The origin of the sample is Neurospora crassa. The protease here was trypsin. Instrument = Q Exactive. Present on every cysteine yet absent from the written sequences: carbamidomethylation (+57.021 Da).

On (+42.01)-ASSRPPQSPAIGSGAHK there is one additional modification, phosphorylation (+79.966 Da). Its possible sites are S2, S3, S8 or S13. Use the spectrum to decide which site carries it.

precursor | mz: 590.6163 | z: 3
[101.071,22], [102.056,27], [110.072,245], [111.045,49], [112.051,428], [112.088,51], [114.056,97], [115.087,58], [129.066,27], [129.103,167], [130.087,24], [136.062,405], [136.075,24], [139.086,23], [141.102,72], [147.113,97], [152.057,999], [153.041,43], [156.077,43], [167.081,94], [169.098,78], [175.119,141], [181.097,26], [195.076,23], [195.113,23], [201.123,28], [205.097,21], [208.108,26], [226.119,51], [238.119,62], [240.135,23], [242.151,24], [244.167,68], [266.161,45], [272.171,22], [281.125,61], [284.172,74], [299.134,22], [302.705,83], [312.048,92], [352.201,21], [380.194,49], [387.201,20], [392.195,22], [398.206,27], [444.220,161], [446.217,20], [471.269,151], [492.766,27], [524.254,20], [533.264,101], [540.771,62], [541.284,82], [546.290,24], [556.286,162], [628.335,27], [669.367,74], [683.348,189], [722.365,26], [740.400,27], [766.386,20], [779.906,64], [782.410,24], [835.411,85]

The location is S8: (+42.01)-ASSRPPQS(+79.97)PAIGSGAHK. b4 at 444.220 and b7 at 766.386 can be explained by S8 but not by S3. y6 at 556.286, y7 at 669.367 and y8 at 740.400 can be matched with the modification on S8, but not with it on S13. A modification at S8 accounts for b4 at 444.220 and b7 at 766.386, whereas one at S2 does not.

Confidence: confident, 99%
Fragment ions: y1 at 147.113 | y2 at 284.172 | y6 at 556.286 | y7 at 669.367 | y8 at 740.400 | b1 at 114.056 | b4 at 444.220 | b7 at 766.386 | y1-H2O at 129.103 | y1-NH3 at 130.087 | y2-H2O at 266.161 | y16-H3PO4^2 at 779.906 | b5-NH3 at 524.254 | b8-H3PO4 at 835.411 | int AIG at 242.151 | Q immonium at 101.071 | H immonium at 110.072 | R-NH3 immonium at 112.088